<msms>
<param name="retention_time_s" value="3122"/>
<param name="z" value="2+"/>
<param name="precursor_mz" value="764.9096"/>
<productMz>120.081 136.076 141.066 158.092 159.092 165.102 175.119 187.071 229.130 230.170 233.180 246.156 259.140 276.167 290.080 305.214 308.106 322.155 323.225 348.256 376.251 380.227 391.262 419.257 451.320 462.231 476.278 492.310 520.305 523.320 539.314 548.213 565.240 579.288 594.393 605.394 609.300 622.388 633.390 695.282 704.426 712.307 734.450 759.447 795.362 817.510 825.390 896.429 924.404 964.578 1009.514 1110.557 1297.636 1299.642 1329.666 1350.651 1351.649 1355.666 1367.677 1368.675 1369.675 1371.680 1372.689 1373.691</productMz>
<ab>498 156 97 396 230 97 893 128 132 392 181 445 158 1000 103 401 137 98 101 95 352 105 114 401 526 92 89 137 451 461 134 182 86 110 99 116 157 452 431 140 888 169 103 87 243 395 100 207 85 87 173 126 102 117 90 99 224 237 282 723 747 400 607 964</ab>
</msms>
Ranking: {"[TMTpro]-NTIAIFC[Carbamidomethyl]ETR": 0.99}
Monoisotopic mass: 1527.8040 Da; Precursor mass error: +0.4 ppm; Intensity explained: 44%; Bond coverage: 8 of 9; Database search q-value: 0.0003; Source protein: Long-chain-fatty-acid--CoA ligase 4 (Acsl4, O35547); Position in protein: 151-160; Organism: Rattus norvegicus; Neutral mass: 1527.805 Da; Residues the ladder does not order: C7-E8
Ion assignments:
120.081  immonium F
158.092  y1-NH3
175.119  y1
259.140  y2-NH3
276.167  y2
290.080  C[Carbamidomethyl]E internal
305.214  tag ion
308.106  FC[Carbamidomethyl] internal
391.262  a1
419.257  b1
492.310  a2
520.305  b2
548.213  y4-NH3
565.240  y4
605.394  a3
633.390  b3
695.282  y5-NH3
704.426  b4
712.307  y5
817.510  b5
825.390  y6
896.429  y7
964.578  b6
1009.514  y8
1110.557  y9

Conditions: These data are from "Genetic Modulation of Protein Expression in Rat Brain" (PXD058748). Sample organism: Rattus norvegicus. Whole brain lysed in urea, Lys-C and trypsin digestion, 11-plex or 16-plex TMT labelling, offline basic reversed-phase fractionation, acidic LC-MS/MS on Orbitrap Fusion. Experimental condition: material: whole brain. The proteins had been digested by trypsin. Recorded with HCD fragmentation (instrument: Orbitrap Fusion).